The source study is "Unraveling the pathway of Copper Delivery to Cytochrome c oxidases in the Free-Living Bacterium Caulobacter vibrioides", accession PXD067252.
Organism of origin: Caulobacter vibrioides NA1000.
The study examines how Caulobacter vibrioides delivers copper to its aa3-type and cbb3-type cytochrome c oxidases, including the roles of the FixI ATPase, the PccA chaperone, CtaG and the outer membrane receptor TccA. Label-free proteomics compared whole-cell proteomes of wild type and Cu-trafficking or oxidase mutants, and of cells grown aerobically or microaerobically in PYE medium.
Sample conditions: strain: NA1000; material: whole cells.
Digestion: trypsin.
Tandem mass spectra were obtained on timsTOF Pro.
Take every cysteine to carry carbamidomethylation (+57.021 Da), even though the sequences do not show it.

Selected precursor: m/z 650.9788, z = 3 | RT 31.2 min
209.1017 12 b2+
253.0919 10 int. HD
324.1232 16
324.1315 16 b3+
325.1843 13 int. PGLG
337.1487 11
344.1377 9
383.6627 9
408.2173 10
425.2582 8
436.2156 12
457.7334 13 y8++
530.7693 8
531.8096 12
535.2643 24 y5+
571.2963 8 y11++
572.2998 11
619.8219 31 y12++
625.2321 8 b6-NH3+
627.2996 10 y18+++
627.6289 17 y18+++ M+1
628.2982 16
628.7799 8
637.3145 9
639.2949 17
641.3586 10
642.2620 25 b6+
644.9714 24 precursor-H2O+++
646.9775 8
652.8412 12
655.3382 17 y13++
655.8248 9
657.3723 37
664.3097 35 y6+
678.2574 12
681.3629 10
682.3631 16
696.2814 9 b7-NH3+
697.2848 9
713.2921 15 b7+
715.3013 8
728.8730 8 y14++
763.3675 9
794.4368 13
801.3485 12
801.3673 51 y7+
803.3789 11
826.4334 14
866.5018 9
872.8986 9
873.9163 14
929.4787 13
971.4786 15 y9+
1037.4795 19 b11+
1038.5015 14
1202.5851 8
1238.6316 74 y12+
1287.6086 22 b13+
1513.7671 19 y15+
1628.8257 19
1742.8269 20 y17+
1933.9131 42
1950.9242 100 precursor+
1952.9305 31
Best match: AHDNGFAPGLGIHEMGTAR - 0.99
Mods: none
Theoretical neutral mass: 1949.9166 Da
Error: -1.1 ppm
Explained intensity: 55%
Bonds covered: 13 of 18
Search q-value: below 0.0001
Organism: Caulobacter vibrioides
Precursor neutral mass: 1949.915 Da
Order not fixed by the main ion series: G9-L10, M15-R19